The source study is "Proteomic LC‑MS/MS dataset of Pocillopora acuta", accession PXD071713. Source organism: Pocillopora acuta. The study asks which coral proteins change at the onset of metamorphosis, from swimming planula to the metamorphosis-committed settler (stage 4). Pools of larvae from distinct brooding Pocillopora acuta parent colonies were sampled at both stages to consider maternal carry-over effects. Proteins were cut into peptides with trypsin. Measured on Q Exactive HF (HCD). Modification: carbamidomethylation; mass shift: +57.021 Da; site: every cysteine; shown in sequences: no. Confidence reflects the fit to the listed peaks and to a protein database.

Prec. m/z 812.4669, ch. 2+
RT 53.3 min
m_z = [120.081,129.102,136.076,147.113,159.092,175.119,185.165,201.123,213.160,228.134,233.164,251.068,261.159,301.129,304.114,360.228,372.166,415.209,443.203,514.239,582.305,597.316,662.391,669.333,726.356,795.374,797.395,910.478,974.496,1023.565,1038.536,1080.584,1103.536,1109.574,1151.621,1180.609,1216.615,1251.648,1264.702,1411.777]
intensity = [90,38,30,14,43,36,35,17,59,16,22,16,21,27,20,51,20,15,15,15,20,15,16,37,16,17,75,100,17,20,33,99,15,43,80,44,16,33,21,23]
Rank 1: IVFLAGILQSPFYR
Estimated confidence: very strong
Chemical formula: C80H122N18O18
Monoisotopic mass: 1622.9184 Da
Mass error: +0.5 ppm
Cleavages seen: 10 of 13
Order not fixed by the main ion series: I1-V2, P11-Y13
Peak identities: F immonium (120.08) | Y immonium (136.08) | y1 (175.12) | a2 (185.17) | b2 (213.16) | FL-CO internal (233.16) | FL internal (261.16) | b3 (360.23) | y4 (582.31) | y5 (669.33) | y6 (797.40) | y7 (910.48) | y8 (1023.57) | y9 (1080.58) | y10 (1151.62) | y11 (1264.70) | y12 (1411.78)
Likely also present: GGWAAAAQLAEQFFR (2+, m/z 811.91): b3 (301.13) | b4 (372.17) | b5 (443.20) | b6 (514.24) | y4 (597.32) | y5 (726.36) | y8 (1038.54) | y9 (1109.57) | y10 (1180.61) | y11 (1251.65)